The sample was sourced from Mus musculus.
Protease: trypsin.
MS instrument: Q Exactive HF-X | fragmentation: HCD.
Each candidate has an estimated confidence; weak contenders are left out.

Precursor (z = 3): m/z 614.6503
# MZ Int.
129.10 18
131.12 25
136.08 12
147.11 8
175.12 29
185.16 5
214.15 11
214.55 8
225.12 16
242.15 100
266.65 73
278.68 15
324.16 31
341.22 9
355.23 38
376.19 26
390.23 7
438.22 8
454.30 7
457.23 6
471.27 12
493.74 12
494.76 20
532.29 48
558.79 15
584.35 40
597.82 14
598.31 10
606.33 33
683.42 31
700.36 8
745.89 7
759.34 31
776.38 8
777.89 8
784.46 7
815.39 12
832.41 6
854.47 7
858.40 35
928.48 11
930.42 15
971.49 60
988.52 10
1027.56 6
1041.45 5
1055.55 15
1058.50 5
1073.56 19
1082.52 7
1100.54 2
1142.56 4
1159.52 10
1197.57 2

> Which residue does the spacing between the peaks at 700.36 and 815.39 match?
With a residue mass of 115.03, aspartate (D) matches the gap of 115.03.

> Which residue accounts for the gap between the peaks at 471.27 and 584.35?
The peaks are 113.08 apart, matching leucine or isoleucine (L/I) with residue mass 113.08.

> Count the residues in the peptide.
15 amino acid residues.

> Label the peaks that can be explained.
129.10 -> y_1-18, 136.08 -> Y immonium, 147.11 -> y_1, 390.23 -> y_3, 471.27 -> b_4, 584.35 -> b_5, 683.42 -> b_6, 700.36 -> y_5, 784.46 -> b_7, 815.39 -> y_6, 930.42 -> y_7, 1027.56 -> b_9, 1041.45 -> y_8-17, 1159.52 -> y_9

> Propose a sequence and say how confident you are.
LRNSLVTQDDYFKDK
Certainty: almost certain, 99%

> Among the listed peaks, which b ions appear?
b4, b5, b6, b7 and b9.